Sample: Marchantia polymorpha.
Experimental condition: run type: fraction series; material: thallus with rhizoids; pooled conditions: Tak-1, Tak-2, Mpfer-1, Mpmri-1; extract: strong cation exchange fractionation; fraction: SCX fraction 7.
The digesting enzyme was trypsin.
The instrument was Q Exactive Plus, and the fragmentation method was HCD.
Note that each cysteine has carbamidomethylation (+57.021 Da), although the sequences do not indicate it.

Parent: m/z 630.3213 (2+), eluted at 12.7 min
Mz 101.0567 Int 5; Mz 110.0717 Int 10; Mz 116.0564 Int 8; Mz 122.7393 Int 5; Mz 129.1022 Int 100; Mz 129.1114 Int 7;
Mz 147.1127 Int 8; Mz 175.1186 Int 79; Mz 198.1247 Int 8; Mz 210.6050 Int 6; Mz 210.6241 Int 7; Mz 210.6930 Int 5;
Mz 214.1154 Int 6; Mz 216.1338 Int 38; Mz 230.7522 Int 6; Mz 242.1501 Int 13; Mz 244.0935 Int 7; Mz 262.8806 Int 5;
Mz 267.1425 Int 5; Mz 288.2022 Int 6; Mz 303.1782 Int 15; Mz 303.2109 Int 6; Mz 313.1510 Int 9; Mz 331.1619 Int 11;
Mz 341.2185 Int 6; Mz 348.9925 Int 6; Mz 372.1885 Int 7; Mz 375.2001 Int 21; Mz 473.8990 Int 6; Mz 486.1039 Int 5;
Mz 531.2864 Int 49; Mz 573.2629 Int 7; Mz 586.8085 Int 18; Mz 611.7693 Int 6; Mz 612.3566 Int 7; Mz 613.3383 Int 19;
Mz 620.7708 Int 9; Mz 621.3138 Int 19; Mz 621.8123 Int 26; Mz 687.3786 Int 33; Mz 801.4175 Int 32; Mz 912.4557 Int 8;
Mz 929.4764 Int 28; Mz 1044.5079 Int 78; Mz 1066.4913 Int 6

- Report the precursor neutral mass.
  1258.628 Da, which is the difference m/z − 1.00728 multiplied by 2.

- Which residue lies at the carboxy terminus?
  That is arginine (R).

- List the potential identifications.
  SKDQNGVGVAER - very strong, 99%

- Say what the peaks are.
  175.1186 y_1, 198.1247 b_2-H2O, 216.1338 b_2, 244.0935 DQ internal, 313.1510 b_3-H2O, 331.1619 b_3, 372.1885 KDQ internal, 375.2001 y_3, 531.2864 y_5, 573.2629 b_5, 586.8085 y_11++, 612.3566 y_6-H2O, 613.3383 y_6-NH3, 621.3138 parent-H2O++, 621.8123 parent-NH3++, 687.3786 y_7, 801.4175 y_8, 912.4557 y_9-NH3, 929.4764 y_9, 1044.5079 y_10

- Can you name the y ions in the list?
  y1, y3, y5, y7, y8, y9, y10 and y11.

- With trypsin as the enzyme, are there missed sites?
  1: after K2.

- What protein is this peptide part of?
  tRNA (adenine(58)-N(1))-methyltransferase non-catalytic subunit TRM6 (AXG93_4492s1180, A0A176W5C0), residues 313 to 324 (not unique: other genes encoding it, 1).